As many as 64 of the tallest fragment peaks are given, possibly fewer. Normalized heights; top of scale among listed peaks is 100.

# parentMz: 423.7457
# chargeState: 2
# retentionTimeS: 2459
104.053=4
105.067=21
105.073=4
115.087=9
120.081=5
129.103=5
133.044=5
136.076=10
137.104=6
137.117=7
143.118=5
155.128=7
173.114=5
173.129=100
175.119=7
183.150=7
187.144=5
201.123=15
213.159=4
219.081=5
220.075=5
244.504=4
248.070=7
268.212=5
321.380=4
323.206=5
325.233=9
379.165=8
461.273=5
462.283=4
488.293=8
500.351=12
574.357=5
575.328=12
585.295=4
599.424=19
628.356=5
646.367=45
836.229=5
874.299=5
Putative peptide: SLASYGLK(+8)
Posterior probability: 0.99
Molecular formula: C32[13C]6H63N7[15N]2O12 | Precursor mass error: +3.6 ppm | Intensity explained: 56% | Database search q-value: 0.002 | Protein match: Protein DDI1 homolog 2 (DDI2, Q5TDH0) | Protein positions: 60-67 | Organism: Homo sapiens | Neutral mass: 845.477 Da | Residues whose order the peaks leave open: S1-L2
Explained peaks: {"155.128": "y1 +K(+8)", "268.212": "y2 +L", "325.233": "y3 +G", "488.293": "y4 +Y", "575.328": "y5 +S", "646.367": "y6 +A", "201.123": "b2 +SL", "137.117": "y1-H2O", "628.356": "y6-H2O", "173.129": "a2", "379.165": "int ASYG", "136.076": "Imm-Y"}

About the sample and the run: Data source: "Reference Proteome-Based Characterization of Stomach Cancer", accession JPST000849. Species of origin: Homo sapiens. The sample was digested using trypsin. The fragmentation method was HCD, and the measurements were made on Q Exactive.